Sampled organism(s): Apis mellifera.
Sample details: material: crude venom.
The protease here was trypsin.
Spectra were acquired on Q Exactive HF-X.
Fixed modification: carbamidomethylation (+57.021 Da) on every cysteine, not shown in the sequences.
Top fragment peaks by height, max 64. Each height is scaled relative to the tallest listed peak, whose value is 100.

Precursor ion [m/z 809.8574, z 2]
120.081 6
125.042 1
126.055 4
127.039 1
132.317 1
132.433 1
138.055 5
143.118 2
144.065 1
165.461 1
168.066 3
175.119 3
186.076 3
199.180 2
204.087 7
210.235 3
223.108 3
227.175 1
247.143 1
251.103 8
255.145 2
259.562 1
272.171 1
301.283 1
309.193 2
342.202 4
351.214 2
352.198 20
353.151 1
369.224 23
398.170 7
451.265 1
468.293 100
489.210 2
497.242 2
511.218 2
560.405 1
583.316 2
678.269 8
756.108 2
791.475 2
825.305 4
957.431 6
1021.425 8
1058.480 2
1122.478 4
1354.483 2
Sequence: SYFVTPVM[Oxidation]PCNCK (99%)
Molecular formula: C70H107N17O21S3 | Precursor error: +0.8 ppm | Explained intensity: 22% | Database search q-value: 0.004 | Protein match: Apamin (P01500) | Precursor neutral mass: 1617.700 Da | Specificity: one end was not made by the enzyme | Order not shown by the fragments: S1-Y2, P6-V7, P9-K13
Fragment ions:
120.081 6 immonium F
125.042 1 none
126.055 4 none
127.039 1 none
132.317 1 none
132.433 1 none
138.055 5 none
143.118 2 none
144.065 1 none
165.461 1 none
168.066 3 none
175.119 3 none
186.076 3 none
199.180 2 none
204.087 7 none
210.235 3 none
223.108 3 a2
227.175 1 none
247.143 1 none
251.103 8 b2
255.145 2 none
259.562 1 none
272.171 1 none
301.283 1 none
309.193 2 none
342.202 4 none
351.214 2 none
352.198 20 none
353.151 1 none
369.224 23 none
398.170 7 b3
451.265 1 none
468.293 100 none
489.210 2 none
497.242 2 b4
511.218 2 y8^2+
560.405 1 none
583.316 2 none
678.269 8 y5
756.108 2 none
791.475 2 none
825.305 4 y6
957.431 6 y8-CH4SO
1021.425 8 y8
1058.480 2 y9-CH4SO
1122.478 4 y9
1354.483 2 none